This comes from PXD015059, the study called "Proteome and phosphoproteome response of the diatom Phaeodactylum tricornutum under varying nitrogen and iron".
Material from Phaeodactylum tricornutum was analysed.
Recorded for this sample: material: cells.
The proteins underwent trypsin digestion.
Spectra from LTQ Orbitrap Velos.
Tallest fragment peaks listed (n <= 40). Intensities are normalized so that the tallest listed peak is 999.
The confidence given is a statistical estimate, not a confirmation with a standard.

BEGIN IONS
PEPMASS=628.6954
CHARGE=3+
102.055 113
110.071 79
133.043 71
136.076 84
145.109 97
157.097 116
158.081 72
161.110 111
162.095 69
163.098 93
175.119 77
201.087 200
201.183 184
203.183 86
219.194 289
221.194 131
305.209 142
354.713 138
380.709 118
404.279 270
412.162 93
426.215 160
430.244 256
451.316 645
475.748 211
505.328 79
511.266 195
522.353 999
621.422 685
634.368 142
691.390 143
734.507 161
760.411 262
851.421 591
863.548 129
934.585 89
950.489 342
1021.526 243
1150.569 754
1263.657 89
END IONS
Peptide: [+304.2054]-VTEGC[+57.0215]VAQ[+0.9840]IVAK[+304.2054]
Reliability: 99%
PTMs: an iTRAQ 8-plex tag on the N-terminus, carbamidomethylation on C5, deamidation on Q8 and an iTRAQ 8-plex tag on K12 | Elemental formula: C68[13C]14H142N20[15N]2O25S | Monoisotopic mass: 1883.0648 Da | Precursor mass error: -0.2 ppm | Cleavages seen: 11 of 11 | From protein: Tryptophan synthase beta chain-like PALP domain-containing protein (PTTT1_LOCUS30265, A0A8J9T8I4) | Precursor neutral mass: 1883.064 Da | Residues whose order the peaks leave open: none
Ion assignments:
* 102.055 = Imm-E
* 133.043 = Imm-C(cam)
* 201.087 = int(AQ[+0.9840])
* 305.209 = whole tag
* 404.279 = b1
* 451.316 = y1
* 505.328 = b2
* 522.353 = y2
* 621.422 = y3
* 634.368 = b3
* 691.390 = b4
* 734.507 = y4
* 851.421 = b5
* 863.548 = y5
* 934.585 = y6
* 950.489 = b6
* 1021.526 = b7
* 1150.569 = b8
* 1263.657 = b9